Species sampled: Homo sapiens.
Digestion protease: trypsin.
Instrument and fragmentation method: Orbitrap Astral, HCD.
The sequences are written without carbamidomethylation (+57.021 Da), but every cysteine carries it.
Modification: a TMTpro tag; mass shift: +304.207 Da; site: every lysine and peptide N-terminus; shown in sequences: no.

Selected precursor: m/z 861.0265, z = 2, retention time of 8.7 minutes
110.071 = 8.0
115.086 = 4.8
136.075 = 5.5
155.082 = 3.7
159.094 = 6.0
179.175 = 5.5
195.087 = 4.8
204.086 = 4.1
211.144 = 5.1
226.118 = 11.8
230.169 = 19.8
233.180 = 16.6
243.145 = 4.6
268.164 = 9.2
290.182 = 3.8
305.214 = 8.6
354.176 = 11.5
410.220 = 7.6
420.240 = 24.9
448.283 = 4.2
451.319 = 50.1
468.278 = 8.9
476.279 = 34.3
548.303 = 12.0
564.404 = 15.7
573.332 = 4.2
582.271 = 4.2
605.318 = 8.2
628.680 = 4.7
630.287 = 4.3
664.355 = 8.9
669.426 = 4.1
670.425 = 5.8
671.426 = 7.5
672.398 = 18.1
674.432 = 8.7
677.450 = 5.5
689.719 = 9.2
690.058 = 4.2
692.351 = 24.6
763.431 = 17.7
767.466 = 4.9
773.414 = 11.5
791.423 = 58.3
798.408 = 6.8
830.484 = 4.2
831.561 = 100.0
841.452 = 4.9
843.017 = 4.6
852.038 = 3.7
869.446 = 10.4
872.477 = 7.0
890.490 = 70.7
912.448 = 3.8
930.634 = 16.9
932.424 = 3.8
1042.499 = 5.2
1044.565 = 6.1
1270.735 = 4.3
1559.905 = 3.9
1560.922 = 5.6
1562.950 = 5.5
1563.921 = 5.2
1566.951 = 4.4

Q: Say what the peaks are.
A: 451.319 = y1, 564.404 = y2, 831.561 = y5, 930.634 = y6, 420.240 = b1, 548.303 = b2, 605.318 = b3, 692.351 = b4, 791.423 = b5, 890.490 = b6, 1044.565 = b8, 1270.735 = b10, 773.414 = b5-H2O, 872.477 = b6-H2O, 664.355 = a4, 763.431 = a5, 155.082 = internal PG, 268.164 = internal PGL, 305.214 = intact tag

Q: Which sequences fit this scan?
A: DQGSVVPGLLK - 99%

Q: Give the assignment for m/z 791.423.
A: The peak at m/z 791.423 belongs to b5, i.e. the first 5 residues (DQGSV), charge 1+.